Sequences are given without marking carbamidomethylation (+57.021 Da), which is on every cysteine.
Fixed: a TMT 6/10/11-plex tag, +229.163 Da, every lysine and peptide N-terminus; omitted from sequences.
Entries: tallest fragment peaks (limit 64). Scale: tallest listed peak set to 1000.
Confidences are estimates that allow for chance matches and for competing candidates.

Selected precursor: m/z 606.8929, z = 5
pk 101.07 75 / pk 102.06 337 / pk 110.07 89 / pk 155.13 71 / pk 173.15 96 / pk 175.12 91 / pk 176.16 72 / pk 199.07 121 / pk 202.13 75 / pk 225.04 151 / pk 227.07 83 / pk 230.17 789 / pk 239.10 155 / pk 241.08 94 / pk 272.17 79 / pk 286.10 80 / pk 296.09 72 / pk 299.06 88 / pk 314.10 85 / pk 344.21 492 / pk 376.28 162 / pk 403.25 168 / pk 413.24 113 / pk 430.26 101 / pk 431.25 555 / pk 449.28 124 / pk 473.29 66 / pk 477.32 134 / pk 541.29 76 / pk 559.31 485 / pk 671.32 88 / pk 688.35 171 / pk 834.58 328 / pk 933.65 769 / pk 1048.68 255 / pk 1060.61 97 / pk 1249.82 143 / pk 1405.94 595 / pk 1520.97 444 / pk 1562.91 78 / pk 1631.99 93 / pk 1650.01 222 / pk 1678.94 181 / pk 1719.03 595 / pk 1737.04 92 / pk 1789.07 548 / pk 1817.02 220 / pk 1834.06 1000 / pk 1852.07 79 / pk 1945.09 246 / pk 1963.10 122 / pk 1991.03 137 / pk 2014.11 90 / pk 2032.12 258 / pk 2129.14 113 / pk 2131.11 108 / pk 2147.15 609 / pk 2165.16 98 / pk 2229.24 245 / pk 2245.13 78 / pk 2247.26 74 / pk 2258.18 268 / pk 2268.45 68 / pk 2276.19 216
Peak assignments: 1834.06: y10-H3PO4; 230.17: intact tag; 933.65: y4; 1405.94: y6; 1719.03: y9-H3PO4; 431.25: b2; 344.21: b1; 559.31: b3; 1520.97: y7; 102.06: immonium E; 834.58: y3; 1048.68: y5; 1650.01: y8; 1817.02: y9; 688.35: b4; 403.25: a2; 376.28: y1; 477.32: y2; 1963.10: y11-H3PO4; 413.24: b2-H2O; 1631.99: y8-H2O; 671.32: b4-NH3; 2245.13: y13-H3PO4; 541.29: b3-H2O; 101.07: immonium Q; 473.29: internal DK
Call: NSQEDS[Phospho]EDS[Phospho]EDKDVKTK (prob. 0.99)
Mods: phosphorylation on S6 and phosphorylation on S9
Monoisotopic mass: 3029.4291 Da
Bond coverage: 13 of 16
Protein: Nuclear ubiquitous casein and cyclin-dependent kinase substrate 1 (NUCKS1, Q9H1E3)
Protein positions: 53-69
Measured neutral mass: 3029.428 Da

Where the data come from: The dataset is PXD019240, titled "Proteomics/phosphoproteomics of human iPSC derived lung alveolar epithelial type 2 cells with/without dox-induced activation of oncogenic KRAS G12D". Sample species: Homo sapiens. Recorded for this sample: strain: iPSC line with NKX2-1 GFP and SFTPC tdTomato reporters; material: iPSC-derived alveolar epithelial type 2 cells; genotype: doxycycline-inducible KRAS G12D in AAVS1; extract: phosphopeptide enrichment; tmt mix: doxycycline vs vehicle. Enzymatic digestion was performed using trypsin. The instrument in this experiment was Q Exactive HF-X. The software merged each recognised isotope cluster into one peak at charge 1.